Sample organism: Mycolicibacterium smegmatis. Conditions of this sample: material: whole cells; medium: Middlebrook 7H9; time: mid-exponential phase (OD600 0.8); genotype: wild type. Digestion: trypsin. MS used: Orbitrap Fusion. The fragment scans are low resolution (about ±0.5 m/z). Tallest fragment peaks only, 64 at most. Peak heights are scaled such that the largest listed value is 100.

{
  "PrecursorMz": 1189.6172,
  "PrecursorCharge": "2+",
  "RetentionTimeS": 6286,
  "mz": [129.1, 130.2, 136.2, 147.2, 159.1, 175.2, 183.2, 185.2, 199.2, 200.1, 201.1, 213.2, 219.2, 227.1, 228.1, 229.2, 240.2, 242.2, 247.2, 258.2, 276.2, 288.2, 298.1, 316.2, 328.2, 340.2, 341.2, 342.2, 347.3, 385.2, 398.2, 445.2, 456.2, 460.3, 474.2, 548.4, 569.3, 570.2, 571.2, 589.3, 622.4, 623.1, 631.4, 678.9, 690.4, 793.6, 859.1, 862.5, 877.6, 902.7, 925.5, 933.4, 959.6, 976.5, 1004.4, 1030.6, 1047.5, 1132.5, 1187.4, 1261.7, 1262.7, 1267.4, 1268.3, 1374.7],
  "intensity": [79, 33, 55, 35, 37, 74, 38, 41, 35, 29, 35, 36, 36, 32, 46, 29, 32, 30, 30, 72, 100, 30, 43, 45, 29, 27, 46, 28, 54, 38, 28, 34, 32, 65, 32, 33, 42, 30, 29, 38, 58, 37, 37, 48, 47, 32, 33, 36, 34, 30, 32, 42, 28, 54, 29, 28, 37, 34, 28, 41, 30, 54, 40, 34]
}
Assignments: 147.2 = y1 +K, 276.2 = y2 +E, 347.3 = y3 +A, 460.3 = y4 +L, 589.3 = y5 +E, 690.4 = y6 +T, 862.5 = y8 +GD, 933.4 = y9 +A, 1004.4 = y10 +A, 548.4 = b4, 877.6 = b7 +VVM, 976.5 = b8 +V, 1047.5 = b9 +A, 1261.7 = b11 +LT, 1374.7 = b12 +L, 129.1 = y1-H2O, 959.6 = b8-NH3, 1030.6 = b9-NH3, 1262.7 = b11 13C
Best hit: FEDRVVMVALTLAAGDTELAEK - firm, 99%
PTMs: none; Chemical formula: C104H172N26O35S; Precursor error: -0.0 ppm; Share of listed intensity explained: 33%; Observed mass: 2377.220 Da